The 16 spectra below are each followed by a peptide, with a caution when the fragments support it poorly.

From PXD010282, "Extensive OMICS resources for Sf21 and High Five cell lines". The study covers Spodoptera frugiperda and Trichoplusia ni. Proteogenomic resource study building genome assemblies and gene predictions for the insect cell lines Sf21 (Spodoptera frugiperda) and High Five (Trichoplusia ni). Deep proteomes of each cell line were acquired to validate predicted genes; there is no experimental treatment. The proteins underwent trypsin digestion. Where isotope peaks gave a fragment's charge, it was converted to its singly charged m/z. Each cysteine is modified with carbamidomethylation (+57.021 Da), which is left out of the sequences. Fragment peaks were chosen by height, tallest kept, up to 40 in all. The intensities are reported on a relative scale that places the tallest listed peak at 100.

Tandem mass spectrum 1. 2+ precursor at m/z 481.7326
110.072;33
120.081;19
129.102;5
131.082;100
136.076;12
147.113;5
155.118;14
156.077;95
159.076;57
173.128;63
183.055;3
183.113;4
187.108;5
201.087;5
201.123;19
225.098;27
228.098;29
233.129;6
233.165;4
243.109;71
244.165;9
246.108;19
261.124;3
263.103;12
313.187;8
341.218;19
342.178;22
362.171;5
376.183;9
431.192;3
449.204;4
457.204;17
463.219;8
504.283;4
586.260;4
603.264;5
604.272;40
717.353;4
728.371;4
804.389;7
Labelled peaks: none
ID: no reliable match
Measured neutral mass: 961.451 Da

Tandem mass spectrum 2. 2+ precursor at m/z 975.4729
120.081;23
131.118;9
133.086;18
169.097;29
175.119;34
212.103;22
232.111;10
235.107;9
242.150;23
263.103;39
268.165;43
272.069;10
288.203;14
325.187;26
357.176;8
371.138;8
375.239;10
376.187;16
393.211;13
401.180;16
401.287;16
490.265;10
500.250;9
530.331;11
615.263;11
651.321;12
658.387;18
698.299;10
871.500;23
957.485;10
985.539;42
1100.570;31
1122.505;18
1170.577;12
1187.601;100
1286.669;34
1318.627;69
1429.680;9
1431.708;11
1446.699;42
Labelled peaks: none
ID: none found
Measured neutral mass: 1948.931 Da

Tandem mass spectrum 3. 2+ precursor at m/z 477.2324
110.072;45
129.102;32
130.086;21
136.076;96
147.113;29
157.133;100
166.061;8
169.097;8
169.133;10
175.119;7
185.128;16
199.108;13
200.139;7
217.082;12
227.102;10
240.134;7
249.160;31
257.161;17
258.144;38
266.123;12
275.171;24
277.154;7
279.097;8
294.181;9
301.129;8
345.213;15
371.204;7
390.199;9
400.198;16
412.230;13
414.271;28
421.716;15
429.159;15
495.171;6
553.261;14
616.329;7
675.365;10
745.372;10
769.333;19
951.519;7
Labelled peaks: y1-H2O at 129.102 | y1-NH3 at 130.086 | Imm-Y at 136.076 | y1 at 147.113 | a2 at 157.133 | b2 at 185.128 | int TD at 217.082 | y2-H2O at 257.161 | y2-NH3 at 258.144 | y2 at 275.171 | int DY at 279.097 | y3 at 390.199 | int TDYD at 495.171 | y4 at 553.261 | y6 at 769.333
ID: AITDYDQK (confidence 0.90)
Molecular formula: C41H64N10O16 | Calculated monoisotopic mass: 952.4502 Da | Bonds covered: 5 of 7 | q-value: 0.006 | Measured neutral mass: 952.450 Da | Order taken from the database: A1-I2, T3-D4

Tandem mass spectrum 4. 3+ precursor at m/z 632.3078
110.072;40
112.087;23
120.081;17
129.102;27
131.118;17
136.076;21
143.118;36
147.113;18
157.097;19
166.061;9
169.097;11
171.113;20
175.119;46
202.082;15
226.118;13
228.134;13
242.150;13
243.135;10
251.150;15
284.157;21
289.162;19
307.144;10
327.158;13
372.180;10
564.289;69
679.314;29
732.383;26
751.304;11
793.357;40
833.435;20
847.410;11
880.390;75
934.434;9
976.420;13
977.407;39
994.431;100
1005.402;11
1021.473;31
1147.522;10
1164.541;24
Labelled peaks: none
ID: no peptide assigned
Measured neutral mass: 1893.902 Da

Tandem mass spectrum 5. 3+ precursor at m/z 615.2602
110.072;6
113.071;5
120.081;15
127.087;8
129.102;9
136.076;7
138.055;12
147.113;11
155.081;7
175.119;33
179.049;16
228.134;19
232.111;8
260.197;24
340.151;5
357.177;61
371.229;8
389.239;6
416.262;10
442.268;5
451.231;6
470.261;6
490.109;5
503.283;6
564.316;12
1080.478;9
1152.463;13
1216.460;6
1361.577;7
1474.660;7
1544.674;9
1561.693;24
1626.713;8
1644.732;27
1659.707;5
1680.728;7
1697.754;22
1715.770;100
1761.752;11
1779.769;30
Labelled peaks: none
ID: none found
Measured neutral mass: 1842.759 Da

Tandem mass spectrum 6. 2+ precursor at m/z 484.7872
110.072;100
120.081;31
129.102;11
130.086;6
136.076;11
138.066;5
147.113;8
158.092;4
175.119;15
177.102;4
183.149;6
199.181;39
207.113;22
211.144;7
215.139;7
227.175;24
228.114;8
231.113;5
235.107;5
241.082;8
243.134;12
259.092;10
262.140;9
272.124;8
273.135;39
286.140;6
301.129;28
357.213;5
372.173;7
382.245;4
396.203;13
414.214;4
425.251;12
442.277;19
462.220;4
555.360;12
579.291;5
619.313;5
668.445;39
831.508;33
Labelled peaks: none
ID: not identified
Measured neutral mass: 967.560 Da

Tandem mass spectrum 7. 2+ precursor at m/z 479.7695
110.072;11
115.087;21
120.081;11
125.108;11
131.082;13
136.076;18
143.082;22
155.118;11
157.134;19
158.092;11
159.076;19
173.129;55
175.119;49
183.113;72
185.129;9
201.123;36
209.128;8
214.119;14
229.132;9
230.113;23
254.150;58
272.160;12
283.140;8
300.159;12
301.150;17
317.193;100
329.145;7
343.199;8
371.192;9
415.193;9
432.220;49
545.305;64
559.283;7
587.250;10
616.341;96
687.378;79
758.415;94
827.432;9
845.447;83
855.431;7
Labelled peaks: int AA-CO at 115.087 | int SA-CO at 131.082 | int AA at 143.082 | a2 at 157.134 | y1-NH3 at 158.092 | int SA at 159.076 | int LS-CO at 173.129 | y1 at 175.119 | int LS-H2O at 183.113 | b2 at 185.129 | int LS at 201.123 | y2-NH3 at 229.132 | int SAA at 230.113 | b3-H2O at 254.150 | b3 at 272.160 | y6-NH3++ at 300.159 | y3 at 317.193 | b4 at 343.199 | int AADL at 371.192 | y5 at 545.305 | y6 at 616.341 | y7 at 687.378
ID: ALSAADLAAR (confidence 0.85) / ALSAALDAAR (confidence 0.05)
The order of two neighbouring residues is in doubt.
Molecular formula: C40H71N13O14 | Calculated monoisotopic mass: 957.5243 Da | Bonds covered: 6 of 9 | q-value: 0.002 | Protein: Uncharacterized protein LOC113504087 (LOC113504087, A0A7E5WMS7) | Organism: Trichoplusia ni | Measured neutral mass: 957.524 Da | Order taken from the database: A1-L2, D6-L7

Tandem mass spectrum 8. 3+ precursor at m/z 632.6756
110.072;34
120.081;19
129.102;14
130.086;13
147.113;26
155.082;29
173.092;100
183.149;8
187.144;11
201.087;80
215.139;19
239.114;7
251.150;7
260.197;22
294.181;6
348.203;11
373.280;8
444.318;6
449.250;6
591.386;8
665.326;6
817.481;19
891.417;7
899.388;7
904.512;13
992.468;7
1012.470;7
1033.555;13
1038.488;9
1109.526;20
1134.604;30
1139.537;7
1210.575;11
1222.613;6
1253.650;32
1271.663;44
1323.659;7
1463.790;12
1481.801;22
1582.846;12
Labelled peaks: none
ID: no reliable match
Measured neutral mass: 1895.005 Da

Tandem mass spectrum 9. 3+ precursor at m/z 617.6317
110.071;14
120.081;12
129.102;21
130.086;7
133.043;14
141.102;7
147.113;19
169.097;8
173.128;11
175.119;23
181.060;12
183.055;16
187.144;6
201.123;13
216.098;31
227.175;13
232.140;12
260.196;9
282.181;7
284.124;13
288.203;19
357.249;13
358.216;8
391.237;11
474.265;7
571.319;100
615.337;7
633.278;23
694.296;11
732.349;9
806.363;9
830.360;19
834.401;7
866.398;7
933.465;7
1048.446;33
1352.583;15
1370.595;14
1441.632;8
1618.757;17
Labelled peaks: none
ID: unidentified
Measured neutral mass: 1849.873 Da

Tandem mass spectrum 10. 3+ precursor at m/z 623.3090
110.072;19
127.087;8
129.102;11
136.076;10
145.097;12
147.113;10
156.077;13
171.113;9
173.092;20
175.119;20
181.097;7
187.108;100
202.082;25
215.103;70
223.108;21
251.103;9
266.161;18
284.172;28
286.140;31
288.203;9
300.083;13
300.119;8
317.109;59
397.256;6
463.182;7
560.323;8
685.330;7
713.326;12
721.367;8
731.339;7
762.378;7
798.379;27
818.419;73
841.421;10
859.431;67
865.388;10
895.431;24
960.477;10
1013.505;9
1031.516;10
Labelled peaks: none
ID: unassigned
Measured neutral mass: 1866.905 Da

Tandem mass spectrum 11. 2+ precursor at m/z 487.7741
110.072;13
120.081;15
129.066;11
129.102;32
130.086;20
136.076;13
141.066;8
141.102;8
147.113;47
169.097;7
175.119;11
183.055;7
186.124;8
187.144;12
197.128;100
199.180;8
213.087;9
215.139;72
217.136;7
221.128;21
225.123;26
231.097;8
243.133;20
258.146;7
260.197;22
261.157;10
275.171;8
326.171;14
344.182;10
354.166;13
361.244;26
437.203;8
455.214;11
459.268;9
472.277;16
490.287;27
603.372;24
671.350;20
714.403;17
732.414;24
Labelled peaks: y1-H2O at 129.102 | y1-NH3 at 130.086 | y1 at 147.113 | int ET-H2O at 213.087 | a2 at 215.139 | b2-H2O at 225.123 | int ET at 231.097 | b2 at 243.133 | y2 at 260.197 | a3 at 344.182 | b3-H2O at 354.166 | y3 at 361.244 | y4-H2O at 472.277 | y4 at 490.287 | y5 at 603.372 | y6-H2O at 714.403 | y6 at 732.414
ID: ELELETLK (confidence 0.98)
Molecular formula: C43H75N9O16 | Calculated monoisotopic mass: 973.5332 Da | Bonds covered: 6 of 7 | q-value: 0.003 | Measured neutral mass: 973.534 Da | Order taken from the database: E1-L2

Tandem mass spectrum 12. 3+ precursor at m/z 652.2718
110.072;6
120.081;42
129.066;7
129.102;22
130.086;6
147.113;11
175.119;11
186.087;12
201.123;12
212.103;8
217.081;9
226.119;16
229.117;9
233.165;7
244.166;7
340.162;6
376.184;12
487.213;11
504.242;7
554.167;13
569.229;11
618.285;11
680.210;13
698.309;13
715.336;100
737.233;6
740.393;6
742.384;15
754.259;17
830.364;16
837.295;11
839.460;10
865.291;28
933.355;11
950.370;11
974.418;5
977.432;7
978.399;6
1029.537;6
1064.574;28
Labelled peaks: none
ID: no peptide assigned
Measured neutral mass: 1953.794 Da

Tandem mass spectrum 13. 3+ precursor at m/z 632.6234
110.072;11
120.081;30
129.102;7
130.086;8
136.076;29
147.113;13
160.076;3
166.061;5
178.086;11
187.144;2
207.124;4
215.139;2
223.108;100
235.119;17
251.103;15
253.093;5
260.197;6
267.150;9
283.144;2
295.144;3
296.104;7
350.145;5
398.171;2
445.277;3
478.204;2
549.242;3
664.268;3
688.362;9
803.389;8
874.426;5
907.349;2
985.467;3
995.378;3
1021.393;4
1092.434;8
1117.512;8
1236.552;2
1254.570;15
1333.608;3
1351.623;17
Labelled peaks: Imm-F at 120.081 | y1-H2O at 129.102 | y1-NH3 at 130.086 | y1 at 147.113 | b9 at 1117.512 | b11 at 1333.608
ID: EENQAFEIRESAEESK (confidence 0.55)
Measured neutral mass: 1894.848 Da

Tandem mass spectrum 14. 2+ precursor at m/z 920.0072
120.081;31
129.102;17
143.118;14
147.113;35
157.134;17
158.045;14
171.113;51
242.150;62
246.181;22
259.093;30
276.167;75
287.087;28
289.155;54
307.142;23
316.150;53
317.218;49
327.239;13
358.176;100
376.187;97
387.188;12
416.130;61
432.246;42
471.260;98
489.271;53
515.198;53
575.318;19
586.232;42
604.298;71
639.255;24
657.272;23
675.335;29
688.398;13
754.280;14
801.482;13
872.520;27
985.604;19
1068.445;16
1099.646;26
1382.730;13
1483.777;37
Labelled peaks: none
ID: unassigned
Measured neutral mass: 1838.000 Da

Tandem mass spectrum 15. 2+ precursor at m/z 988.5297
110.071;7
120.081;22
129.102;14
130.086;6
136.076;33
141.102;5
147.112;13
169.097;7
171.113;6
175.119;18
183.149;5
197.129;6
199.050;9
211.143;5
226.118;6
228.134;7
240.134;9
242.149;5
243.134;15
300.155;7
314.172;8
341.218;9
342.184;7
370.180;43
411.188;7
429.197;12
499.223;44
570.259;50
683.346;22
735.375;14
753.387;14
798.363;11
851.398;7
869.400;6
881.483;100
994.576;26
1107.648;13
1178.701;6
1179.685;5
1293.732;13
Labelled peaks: none
ID: unassigned
Measured neutral mass: 1975.045 Da

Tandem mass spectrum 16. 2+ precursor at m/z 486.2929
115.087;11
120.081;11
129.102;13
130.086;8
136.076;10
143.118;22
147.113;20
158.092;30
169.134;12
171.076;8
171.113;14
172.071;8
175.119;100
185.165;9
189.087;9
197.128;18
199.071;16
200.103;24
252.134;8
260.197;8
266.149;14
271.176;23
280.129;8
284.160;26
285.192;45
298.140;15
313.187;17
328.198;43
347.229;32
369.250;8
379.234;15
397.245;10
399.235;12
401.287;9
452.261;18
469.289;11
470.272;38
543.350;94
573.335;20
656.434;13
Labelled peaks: y1-H2O at 129.102 | y1-NH3 at 130.086 | y1 at 147.113 | a2 at 189.087 | b2-H2O at 199.071 | y2 at 260.197 | int PVS-H2O at 266.149 | int PVS at 284.160 | b3-H2O at 298.140 | y3 at 347.229 | y7-H2O++ at 369.250 | int SVIP at 397.245 | y5 at 543.350 | y6 at 656.434
ID: ESVIPVSIK (confidence 0.95)
Molecular formula: C44H78N10O14 | Calculated monoisotopic mass: 970.5699 Da | Bonds covered: 5 of 8 | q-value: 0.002 | Measured neutral mass: 970.571 Da | Order taken from the database: E1-V3, P5-V6